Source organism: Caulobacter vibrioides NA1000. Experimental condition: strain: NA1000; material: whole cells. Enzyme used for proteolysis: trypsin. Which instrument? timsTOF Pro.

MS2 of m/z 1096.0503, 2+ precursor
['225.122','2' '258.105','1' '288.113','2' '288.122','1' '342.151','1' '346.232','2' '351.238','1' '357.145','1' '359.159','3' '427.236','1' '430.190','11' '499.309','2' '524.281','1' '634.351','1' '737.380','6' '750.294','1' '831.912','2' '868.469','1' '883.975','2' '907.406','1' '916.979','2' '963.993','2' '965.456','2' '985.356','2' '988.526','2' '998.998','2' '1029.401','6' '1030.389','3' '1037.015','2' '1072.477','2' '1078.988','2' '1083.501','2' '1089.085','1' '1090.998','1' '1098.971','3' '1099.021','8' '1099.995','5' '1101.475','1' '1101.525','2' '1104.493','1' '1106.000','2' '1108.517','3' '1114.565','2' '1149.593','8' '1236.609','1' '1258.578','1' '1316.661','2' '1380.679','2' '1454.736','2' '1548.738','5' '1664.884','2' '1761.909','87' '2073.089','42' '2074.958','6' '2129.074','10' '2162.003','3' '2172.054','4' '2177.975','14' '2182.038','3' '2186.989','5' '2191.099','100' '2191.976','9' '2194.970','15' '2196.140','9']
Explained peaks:
m/z 499.309: y5
m/z 1454.736: y14
m/z 1664.884: y16 +PL
m/z 1761.909: y17 +P
m/z 916.979: y18++ +A
m/z 288.122: b3 +TDA
m/z 359.159: b4 +A
m/z 430.190: b5 +A
m/z 737.380: b8 +PPL
m/z 1037.015: y21-NH3++
Match: TDAAAPPLPNASELTQDGPAVR (90%)
Elemental formula: C93H151N27O34; Precursor mass error: -2.6 ppm; Protein: DNA polymerase I (polA, A0A0H3CCK5); Protein's organism: Caulobacter vibrioides; Neutral mass: 2190.086 Da